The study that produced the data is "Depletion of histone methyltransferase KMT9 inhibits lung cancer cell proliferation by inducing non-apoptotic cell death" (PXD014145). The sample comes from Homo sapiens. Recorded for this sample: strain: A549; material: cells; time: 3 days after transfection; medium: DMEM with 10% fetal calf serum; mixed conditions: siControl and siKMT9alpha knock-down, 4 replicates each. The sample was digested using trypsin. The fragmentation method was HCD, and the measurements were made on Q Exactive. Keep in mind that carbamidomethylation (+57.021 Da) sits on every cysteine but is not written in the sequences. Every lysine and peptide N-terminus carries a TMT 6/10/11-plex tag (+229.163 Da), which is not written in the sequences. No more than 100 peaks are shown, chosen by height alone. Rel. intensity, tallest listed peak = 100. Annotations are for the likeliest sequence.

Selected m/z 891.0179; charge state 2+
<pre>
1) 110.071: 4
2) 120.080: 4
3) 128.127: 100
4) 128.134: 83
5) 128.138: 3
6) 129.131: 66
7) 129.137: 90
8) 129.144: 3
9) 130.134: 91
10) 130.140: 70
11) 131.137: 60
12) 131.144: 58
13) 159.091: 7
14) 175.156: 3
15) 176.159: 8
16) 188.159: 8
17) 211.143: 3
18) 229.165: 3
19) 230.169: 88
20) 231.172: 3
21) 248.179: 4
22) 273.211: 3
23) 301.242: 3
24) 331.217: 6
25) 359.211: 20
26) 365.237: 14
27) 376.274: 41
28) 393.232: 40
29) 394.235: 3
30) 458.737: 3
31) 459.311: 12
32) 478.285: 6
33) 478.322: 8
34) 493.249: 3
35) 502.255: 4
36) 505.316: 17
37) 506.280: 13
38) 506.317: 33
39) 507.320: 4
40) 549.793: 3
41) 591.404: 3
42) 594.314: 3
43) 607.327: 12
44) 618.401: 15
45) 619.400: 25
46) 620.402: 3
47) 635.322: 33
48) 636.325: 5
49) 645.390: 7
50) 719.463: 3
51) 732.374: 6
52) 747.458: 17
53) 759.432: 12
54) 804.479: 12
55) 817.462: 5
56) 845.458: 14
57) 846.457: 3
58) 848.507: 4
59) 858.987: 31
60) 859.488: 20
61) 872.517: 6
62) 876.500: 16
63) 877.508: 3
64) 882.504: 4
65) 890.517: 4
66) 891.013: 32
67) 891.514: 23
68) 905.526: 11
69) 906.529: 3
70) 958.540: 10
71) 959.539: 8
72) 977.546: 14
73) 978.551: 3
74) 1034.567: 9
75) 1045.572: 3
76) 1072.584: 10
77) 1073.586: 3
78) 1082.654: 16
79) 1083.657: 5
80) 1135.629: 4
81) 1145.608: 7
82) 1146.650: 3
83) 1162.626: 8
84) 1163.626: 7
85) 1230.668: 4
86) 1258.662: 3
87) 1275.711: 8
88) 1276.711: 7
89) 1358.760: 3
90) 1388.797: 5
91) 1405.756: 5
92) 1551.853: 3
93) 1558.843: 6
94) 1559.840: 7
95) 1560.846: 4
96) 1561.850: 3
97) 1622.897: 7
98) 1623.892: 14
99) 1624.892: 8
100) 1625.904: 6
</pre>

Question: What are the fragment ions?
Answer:
376.274	y1
505.316	y2
618.401	y3
804.479	y4
905.526	y5
1034.567	y6
1162.626	y7
1275.711	y8
1388.797	y9
393.232	b1
506.317	b2
619.400	b3
747.458	b4
876.500	b5
977.546	b6
1405.756	b9
1145.608	b7-H2O
365.237	a1
478.322	a2
591.404	a3
719.463	a4
848.507	a5
882.504	p-NH3^2+
891.013	p^2+
159.091	Imm-W
230.169	whole tag
128.127	tag reporter
128.134	tag reporter
128.138	tag reporter
129.131	tag reporter
129.137	tag reporter
129.144	tag reporter
130.134	tag reporter
130.140	tag reporter
131.137	tag reporter
131.144	tag reporter
231.172	whole tag iso1
394.235	b1 iso1
507.320	b2 iso1
620.402	b3 iso1
877.508	b5 iso1
891.514	p^2+ iso1
906.529	y5 iso1
978.551	b6 iso1
1163.626	y7 iso1
1276.711	y8 iso1

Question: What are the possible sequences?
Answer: YLLQETWLEK 0.99
Apparently also in the isolation window: EFEPLLNWM[+15.9949]K (2+), giving b2 506.280, b3 635.322, b4 732.374, b5 845.458, b6 958.540, b7 1072.584, y7 1146.650, b8 1258.662